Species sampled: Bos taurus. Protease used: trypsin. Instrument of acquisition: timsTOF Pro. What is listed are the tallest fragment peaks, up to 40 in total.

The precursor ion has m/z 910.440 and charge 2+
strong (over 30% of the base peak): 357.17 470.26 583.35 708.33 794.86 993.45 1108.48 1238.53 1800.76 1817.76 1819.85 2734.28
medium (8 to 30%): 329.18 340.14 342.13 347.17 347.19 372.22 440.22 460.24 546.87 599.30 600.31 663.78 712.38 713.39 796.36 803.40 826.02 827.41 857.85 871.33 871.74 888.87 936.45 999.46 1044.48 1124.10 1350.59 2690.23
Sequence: DLQLLEDGDLTM(+15.99)IGDR
ID confidence: 99%
Close rivals: -
Modifications: oxidation on M12; Chemical formula: C75H126N20O30S; Calculated monoisotopic mass: 1818.8669 Da; Share of listed intensity explained: 47%; Cleavages seen: 9 of 15; Protein's organism: Bos taurus; Neutral mass: 1818.865 Da
Annotated peaks: y3+ = 347.17, y6+ = 708.33, y8+ = 936.45, y9+ = 993.45, y10+ = 1108.48, y12+ = 1350.59, b3+ = 357.17, b4+ = 470.26, b5+ = 583.35, b6+ = 712.38, b7+ = 827.41, b9+ = 999.46, y7-H2O+ = 803.40, y10-CH4SO+ = 1044.48, b3-NH3+ = 340.14, a3+ = 329.18, precursor+ = 1819.85